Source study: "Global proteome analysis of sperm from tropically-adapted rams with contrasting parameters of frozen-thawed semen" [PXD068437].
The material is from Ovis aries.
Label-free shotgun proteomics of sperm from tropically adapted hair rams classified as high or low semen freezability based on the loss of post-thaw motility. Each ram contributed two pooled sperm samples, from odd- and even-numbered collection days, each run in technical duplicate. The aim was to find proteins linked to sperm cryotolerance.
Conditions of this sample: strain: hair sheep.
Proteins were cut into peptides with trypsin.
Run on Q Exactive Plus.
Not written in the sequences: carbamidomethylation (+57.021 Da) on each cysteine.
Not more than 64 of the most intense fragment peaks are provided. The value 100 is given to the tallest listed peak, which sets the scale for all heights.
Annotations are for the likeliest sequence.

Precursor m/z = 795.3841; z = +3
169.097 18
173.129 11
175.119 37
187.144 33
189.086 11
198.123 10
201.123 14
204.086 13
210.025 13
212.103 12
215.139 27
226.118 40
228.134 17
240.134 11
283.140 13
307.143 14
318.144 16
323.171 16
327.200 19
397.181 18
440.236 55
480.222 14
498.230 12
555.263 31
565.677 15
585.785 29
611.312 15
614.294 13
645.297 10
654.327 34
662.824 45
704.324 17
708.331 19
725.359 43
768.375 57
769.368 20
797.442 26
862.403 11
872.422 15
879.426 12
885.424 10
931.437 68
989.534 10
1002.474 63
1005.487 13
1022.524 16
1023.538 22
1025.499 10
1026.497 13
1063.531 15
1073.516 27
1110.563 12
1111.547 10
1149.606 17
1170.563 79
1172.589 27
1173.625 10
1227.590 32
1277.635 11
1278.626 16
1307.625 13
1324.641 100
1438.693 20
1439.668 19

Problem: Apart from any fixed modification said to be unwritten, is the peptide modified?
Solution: Nope.

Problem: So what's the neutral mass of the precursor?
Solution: Applying (m/z − 1.00728) × 3 yields 2383.130 Da.

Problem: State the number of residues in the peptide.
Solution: 22 residues.

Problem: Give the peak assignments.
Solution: 1324.641 is y12; 1170.563 is y10; 931.437 is y7; 1002.474 is y8; 768.375 is y6; 440.236 is y3; 662.824 is y12^2; 226.118 is int(PQ); 175.119 is y1; 654.327 is y5; 187.144 is int(TL-28); 1227.590 is y11; 555.263 is y4; 585.785 is y10^2; 215.139 is int(TL); 1073.516 is y9; 1438.693 is y13; 169.097 is int(PA); 397.181 is int(PQGN); 228.134 is int(LN); 318.144 is b3-18; 323.171 is int(PGPA); 611.312 is int(PQGNTL); 480.222 is int(VDQH); 283.140 is int(PQG); 614.294 is y11^2; 498.230 is int(PQGNT); 212.103 is int(NP); 240.134 is int(PAA); 189.086 is b2; 198.123 is int(PQ-28)

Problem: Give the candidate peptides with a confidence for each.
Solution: TSFPQGNTLNPGPAAYNVDQHR
Reliability: very high
Could also be: nothing close